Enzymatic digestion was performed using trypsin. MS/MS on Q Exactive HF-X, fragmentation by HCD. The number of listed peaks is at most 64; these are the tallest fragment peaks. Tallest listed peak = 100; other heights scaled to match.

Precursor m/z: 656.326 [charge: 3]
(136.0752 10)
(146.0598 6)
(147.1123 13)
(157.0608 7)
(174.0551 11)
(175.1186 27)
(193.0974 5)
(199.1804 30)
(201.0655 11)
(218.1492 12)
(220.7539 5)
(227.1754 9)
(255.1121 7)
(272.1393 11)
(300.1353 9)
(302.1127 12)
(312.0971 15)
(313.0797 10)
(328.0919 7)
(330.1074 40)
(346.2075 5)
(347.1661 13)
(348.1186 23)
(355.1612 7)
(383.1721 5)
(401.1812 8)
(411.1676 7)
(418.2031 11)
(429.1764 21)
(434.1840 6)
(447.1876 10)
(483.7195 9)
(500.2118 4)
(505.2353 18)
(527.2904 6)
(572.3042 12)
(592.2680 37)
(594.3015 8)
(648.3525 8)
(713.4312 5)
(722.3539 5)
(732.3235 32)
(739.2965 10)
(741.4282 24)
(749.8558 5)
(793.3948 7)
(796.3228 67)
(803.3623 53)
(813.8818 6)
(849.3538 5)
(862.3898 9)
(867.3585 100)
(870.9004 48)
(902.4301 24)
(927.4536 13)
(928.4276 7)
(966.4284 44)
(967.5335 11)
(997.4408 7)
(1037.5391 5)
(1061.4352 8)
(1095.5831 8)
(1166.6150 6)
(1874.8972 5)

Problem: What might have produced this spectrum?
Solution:
- LLNQQREYEAQQQYR: 99%

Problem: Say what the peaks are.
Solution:
175.12  y1
594.30  y4
722.35  y5
793.39  y6
749.86  y11++
813.88  y12++
870.90  y13++
927.45  y14++
227.18  b2
862.39  y13-NH3++
199.18  a2
136.08  Y immonium
Further peaks fit a co-eluting peptide: REQITLPEQAK (2+), giving y1 147.11, y2 218.15, y3 346.21, b4 527.29, y5 572.30, b6 741.43, b9 1095.58, b10 1166.62